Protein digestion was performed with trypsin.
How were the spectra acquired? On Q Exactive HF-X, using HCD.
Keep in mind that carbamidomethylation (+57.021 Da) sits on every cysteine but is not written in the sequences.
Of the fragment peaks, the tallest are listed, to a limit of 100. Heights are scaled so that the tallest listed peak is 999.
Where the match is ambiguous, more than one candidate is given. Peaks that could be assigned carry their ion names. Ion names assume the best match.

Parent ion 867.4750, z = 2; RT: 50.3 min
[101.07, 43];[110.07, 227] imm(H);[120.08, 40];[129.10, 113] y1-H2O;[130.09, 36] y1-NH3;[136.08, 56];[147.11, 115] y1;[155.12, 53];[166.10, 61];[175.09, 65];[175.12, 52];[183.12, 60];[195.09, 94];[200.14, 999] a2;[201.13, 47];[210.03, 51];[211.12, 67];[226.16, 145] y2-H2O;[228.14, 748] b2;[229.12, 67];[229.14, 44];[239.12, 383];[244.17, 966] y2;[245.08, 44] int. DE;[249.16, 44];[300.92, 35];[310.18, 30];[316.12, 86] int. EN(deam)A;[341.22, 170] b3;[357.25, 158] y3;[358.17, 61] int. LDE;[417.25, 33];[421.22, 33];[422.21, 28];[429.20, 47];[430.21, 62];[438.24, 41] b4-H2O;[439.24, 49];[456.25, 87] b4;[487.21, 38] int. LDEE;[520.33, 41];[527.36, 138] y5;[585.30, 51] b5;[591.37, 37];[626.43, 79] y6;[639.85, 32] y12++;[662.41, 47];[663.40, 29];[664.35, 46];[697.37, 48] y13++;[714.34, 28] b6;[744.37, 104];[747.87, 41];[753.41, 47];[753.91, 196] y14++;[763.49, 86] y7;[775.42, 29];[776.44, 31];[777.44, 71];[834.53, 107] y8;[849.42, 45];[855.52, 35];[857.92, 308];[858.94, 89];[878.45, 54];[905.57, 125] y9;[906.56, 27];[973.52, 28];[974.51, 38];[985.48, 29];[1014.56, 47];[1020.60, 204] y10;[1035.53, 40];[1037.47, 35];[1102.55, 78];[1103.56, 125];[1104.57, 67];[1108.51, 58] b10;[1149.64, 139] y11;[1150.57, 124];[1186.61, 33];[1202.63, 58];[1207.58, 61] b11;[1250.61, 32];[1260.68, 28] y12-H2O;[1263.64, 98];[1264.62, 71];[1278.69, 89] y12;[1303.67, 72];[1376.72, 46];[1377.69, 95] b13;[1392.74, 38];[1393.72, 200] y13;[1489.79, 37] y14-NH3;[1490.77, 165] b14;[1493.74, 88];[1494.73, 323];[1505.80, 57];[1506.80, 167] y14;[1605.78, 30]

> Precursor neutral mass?
The value is 1732.935 Da, the product of (m/z − 1.00728) and 2.

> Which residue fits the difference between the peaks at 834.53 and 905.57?
Gap: 71.04 | Match: alanine (A) | Residue mass: 71.04

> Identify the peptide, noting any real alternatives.
NILDEEN(deam)AAHVGIIPK (firm)

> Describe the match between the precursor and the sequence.
The error is +20.7 ppm relative to the theoretical m/z of 867.4571.

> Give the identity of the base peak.
For m/z 200.14, the assignment is a2: the first 2 residues (NI), charge 1+, minus CO.

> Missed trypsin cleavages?
No, none.